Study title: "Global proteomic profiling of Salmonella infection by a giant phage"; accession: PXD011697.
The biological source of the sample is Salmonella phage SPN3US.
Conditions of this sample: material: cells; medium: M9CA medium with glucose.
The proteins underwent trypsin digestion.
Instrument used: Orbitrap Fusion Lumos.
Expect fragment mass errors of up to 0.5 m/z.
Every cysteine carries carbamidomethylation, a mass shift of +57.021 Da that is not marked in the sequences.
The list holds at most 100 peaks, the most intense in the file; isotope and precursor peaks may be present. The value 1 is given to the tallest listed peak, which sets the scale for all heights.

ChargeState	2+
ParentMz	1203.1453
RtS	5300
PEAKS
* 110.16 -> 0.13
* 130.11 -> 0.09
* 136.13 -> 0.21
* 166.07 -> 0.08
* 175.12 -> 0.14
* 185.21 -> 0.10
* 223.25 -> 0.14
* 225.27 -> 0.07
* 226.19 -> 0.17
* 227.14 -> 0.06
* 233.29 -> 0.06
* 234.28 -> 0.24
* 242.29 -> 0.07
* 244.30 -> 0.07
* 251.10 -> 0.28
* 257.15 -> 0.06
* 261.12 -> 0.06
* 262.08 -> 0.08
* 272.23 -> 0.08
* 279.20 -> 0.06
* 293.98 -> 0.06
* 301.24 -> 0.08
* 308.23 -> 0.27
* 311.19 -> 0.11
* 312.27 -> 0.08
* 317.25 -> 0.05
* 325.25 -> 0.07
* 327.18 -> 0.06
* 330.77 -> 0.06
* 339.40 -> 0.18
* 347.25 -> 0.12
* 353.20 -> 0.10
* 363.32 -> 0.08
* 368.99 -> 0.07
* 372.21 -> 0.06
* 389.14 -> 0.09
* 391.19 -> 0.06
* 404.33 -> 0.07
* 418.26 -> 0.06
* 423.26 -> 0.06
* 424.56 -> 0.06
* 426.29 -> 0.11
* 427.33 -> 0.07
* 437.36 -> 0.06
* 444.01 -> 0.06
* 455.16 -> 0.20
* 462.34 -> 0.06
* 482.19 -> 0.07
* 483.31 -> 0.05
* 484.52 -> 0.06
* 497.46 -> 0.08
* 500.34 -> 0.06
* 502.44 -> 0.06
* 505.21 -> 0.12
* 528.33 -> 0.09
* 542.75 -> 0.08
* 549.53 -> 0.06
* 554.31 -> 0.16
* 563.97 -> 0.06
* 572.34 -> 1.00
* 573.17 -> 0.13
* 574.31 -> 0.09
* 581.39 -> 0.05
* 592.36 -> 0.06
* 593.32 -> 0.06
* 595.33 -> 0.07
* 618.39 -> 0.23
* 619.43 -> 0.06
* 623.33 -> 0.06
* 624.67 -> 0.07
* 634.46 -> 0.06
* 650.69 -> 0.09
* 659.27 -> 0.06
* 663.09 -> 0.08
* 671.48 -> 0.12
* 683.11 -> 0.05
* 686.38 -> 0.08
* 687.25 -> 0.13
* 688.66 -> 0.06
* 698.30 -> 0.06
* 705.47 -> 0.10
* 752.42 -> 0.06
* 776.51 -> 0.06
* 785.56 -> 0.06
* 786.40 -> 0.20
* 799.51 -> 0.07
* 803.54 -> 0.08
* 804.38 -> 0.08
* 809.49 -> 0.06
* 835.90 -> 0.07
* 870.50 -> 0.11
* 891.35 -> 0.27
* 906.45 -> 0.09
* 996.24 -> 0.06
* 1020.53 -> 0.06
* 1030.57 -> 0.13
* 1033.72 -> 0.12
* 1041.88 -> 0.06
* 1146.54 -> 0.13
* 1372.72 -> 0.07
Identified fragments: 234.28 = y(2)+; 347.25 = y(3)+; 418.26 = y(4)+; 572.34 = y(6)+; 671.48 = y(7)+; 799.51 = y(8)+; 870.50 = y(9)+; 1033.72 = y(10)+; 251.10 = b(2)+; 308.23 = b(3)+; 455.16 = b(4)+; 618.39 = b(5)+; 705.47 = b(6)+; 804.38 = b(7)+; 891.35 = b(8)+; 1372.72 = b(13)+; 130.11 = y(1)-NH3+; 554.31 = y(6)-H2O+; 233.29 = b(2)-H2O+; 437.36 = b(4)-H2O+; 687.25 = b(6)-H2O+; 786.40 = b(7)-H2O+; 223.25 = a(2)+; 776.51 = a(7)+; 1146.54 = b(11)+ or y(11)+; 110.16 = imm. H; 136.13 = imm. Y; 573.17 = y(6)+ iso1; 619.43 = b(5)+ iso1
Candidates:
#1 IHGFYSVSPASLIYAQVPGAISK: 99%
Theoretical neutral mass: 2404.2791 Da
Error: -1.3 ppm
Matched intensity: 48%
Bond coverage: 15 of 22
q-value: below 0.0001
Neutral mass: 2404.276 Da